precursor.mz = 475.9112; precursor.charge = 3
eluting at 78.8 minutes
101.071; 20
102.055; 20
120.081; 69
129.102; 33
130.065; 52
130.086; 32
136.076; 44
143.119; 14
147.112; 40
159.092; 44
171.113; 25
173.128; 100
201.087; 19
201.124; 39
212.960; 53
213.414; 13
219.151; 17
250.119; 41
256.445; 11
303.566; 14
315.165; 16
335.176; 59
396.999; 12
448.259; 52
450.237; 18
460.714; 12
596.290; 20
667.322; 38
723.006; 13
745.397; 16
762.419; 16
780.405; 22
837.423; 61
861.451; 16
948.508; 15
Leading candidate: SLNYWSNLLGMK
Est. probability: 99%
Mods: none | Monoisotopic mass: 1424.7122 Da | Intensity explained: 50% | Cleavages seen: 7 of 11 | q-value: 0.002 | Protein match: Glyoxalase domain-containing protein 4 (GLOD4, A0AAF6DM94) | Position in protein: 151-162 | Taxon: Bos taurus | Precursor neutral mass: 1424.712 Da
Assignments:
101.071; 20 [?]
102.055; 20 [?]
120.081; 69 [?]
129.102; 33 [y1-H2O]
130.065; 52 [?]
130.086; 32 [y1-NH3]
136.076; 44 [Imm-Y]
143.119; 14 [int(LG-CO)]
147.112; 40 [y1]
159.092; 44 [Imm-W]
171.113; 25 [int(LG)]
173.128; 100 [a2]
201.087; 19 [?]
201.124; 39 [b2]
212.960; 53 [?]
213.414; 13 [?]
219.151; 17 [?]
250.119; 41 [?]
256.445; 11 [?]
303.566; 14 [?]
315.165; 16 [b3]
335.176; 59 [y3]
396.999; 12 [?]
448.259; 52 [y4]
450.237; 18 [?]
460.714; 12 [?]
596.290; 20 [?]
667.322; 38 [?]
723.006; 13 [?]
745.397; 16 [y7-NH3]
762.419; 16 [y7]
780.405; 22 [?]
837.423; 61 [?]
861.451; 16 [?]
948.508; 15 [y8]

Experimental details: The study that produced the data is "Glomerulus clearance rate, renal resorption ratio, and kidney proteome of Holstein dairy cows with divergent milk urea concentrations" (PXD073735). The biological source of the sample is Bos taurus. The sample: strain: German Holstein; material: kidney cortex and medulla; medium: total mixed ration, 15% crude protein. The peptides result from digestion with trypsin. Spectra from Q Exactive HF.